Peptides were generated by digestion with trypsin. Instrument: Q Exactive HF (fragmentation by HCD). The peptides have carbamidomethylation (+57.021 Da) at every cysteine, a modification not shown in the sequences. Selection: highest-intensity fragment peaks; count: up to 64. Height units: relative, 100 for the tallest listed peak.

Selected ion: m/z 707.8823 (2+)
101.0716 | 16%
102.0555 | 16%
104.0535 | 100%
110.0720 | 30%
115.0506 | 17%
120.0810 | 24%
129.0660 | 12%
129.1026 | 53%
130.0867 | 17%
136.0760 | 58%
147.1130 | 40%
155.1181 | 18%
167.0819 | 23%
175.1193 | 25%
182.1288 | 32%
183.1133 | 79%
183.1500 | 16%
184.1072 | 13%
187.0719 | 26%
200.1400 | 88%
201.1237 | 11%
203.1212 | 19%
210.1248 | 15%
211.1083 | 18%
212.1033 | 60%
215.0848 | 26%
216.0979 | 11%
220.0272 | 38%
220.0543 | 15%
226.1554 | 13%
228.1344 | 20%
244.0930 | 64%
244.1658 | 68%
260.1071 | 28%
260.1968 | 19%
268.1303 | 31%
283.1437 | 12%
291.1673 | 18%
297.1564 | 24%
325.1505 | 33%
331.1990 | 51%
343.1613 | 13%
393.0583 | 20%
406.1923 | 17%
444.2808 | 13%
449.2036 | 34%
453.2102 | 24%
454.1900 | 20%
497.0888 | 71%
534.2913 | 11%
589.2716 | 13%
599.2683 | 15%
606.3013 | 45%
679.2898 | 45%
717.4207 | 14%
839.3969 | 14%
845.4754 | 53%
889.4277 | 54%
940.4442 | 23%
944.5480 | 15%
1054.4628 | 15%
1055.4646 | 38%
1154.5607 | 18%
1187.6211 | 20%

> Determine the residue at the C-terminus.
Lysine, i.e. K.

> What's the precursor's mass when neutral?
By the relation M = (m/z − 1.00728) × 2, M is 1413.750 Da.

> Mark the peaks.
y1 at 147.1130, y2 at 244.1658, y3 at 331.1990, y4 at 444.2808, y7 at 717.4207, y9 at 845.4754, y10 at 944.5480, y13 at 1187.6211, b2 at 228.1344, y1-H2O at 129.1026, y1-NH3 at 130.0867, y2-H2O at 226.1554, b2-H2O at 210.1248, b2-NH3 at 211.1083, b3-NH3 at 268.1303, b4-NH3 at 325.1505, b5-H2O at 453.2102, b5-NH3 at 454.1900, b13-NH3 at 1154.5607, a1 at 101.0716, a2 at 200.1400, internal-GAS at 216.0979, internal-GGE at 244.0930, internal-VGGE at 343.1613, E immonium at 102.0555

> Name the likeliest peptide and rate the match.
QVGGEVGASSVLSPK, probability 0.99

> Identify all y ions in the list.
y1, y2, y3, y4, y7, y9, y10 and y13.